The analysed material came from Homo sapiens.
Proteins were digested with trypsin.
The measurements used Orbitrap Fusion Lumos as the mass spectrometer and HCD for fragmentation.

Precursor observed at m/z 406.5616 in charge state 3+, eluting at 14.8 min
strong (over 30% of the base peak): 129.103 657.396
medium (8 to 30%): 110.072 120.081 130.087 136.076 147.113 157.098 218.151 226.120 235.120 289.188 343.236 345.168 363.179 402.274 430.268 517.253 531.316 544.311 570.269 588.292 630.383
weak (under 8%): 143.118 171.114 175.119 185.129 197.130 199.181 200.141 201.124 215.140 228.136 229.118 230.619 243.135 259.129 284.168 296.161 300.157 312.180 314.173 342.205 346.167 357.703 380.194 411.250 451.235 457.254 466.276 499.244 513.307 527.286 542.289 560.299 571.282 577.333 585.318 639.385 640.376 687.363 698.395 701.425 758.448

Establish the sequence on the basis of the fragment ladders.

The neutral mass calculated from the precursor m/z 406.5616 and charge 3+ is 1216.663 Da.

y ions, from the C-terminus, starting at water plus a proton (19.018):
y1 147.113: +128.095 = K
y2 218.151: +71.038 = A
y3 289.188: +71.037 = A
y4 402.274: +113.086 = L/I
y5 531.316: +129.042 = E
y6 630.383: +99.067 = V
y7 701.425: +71.042 = A
y8 758.448: +57.023 = G
Mass difference, last y ion to MH+: 459.22 = a stretch of undetermined residues

For the b series, read from the N-terminus and start from a proton (1.007):
b2 235.120: +234.113 = possibly A + Y, or F + S, or H + P (order not shown)
b3 363.179: +128.059 = Q
b5 517.253: +154.074 = possibly G + P (order not shown)
b6 588.292: +71.039 = A
b7 687.363: +99.071 = V

Given the precursor mass, the b ion at 363.179 and the y ion at 758.448 break bonds that are 97.05 apart: P

Putting the steps together: <234.113>QPGAVELAAK. This is not a full sequence. I and L are not distinguished.

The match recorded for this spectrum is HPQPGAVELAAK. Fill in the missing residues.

Gap 234.113 -> HP (234.112)
Peptide mass: 1216.656 Da (calculated).

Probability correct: 99%
Fragment ions: {"147.113": "y1", "218.151": "y2", "289.188": "y3", "402.274": "y4", "531.316": "y5", "630.383": "y6", "701.425": "y7", "758.448": "y8", "235.120": "b2", "363.179": "b3", "230.619": "b4++", "517.253": "b5", "259.129": "b5++", "588.292": "b6", "687.363": "b7", "129.103": "y1-H2O", "130.087": "y1-NH3", "200.141": "y2-H2O", "201.124": "y2-NH3", "513.307": "y5-H2O", "342.205": "y7-H2O++", "345.168": "b3-H2O", "499.244": "b5-H2O", "527.286": "b11-H2O++", "560.299": "a6", "143.118": "internal-AV-CO", "171.114": "internal-AV", "185.129": "internal-LA", "215.140": "internal-EL-CO", "226.120": "internal-PQ", "228.136": "internal-GAV", "229.118": "internal-VE", "243.135": "internal-EL", "296.161": "internal-ELA-H2O", "300.157": "internal-AVE", "314.173": "internal-ELA", "380.194": "internal-PQPG", "451.235": "internal-PQPGA", "110.072": "immonium H"}